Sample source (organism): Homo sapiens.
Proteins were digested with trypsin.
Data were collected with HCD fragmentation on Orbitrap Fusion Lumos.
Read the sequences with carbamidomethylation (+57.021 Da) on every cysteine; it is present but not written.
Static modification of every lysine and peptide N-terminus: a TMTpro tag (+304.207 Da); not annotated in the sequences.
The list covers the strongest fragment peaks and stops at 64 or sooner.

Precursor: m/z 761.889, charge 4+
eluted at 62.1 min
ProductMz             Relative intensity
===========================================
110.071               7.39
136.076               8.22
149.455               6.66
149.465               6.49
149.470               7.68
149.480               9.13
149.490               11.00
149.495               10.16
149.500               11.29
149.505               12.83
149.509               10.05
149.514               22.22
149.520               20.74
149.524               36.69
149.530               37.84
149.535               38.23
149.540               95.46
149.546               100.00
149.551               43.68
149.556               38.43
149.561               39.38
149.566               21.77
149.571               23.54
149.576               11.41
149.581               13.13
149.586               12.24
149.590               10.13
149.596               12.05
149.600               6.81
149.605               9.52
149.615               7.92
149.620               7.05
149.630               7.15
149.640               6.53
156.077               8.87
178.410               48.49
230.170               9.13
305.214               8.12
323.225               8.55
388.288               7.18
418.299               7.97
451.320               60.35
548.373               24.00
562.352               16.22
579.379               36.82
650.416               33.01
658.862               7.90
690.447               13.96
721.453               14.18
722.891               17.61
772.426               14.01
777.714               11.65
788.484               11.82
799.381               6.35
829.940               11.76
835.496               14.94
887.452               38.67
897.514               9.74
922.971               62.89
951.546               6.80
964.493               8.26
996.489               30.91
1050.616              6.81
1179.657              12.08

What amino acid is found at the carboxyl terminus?
Residue: lysine (K).

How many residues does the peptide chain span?
It contains 21 residues.

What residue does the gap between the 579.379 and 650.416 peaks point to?
A residue mass of 71.037, that of alanine (A), matches the observed gap of 71.037.

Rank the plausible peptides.
ILQEYVEHQVDDAM[+15.9949]M[+15.9949]ANAAQK
Certainty: 0.99
Also possible: -

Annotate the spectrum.
b13²⁺ 922.971, y1 451.320, b12²⁺ 887.452, y2 579.379, y3 650.416, b14²⁺ 996.489, b9²⁺ 722.891, y2-NH3 562.352, y5 835.496, y4 721.453, b10²⁺ 772.426, b7 1179.657, b4 788.484, b11²⁺ 829.940, imm(Y) 136.076, cleaved tag 305.214, b1 418.299, b8²⁺ 658.862, imm(H) 110.071, b6 1050.616, b5 951.546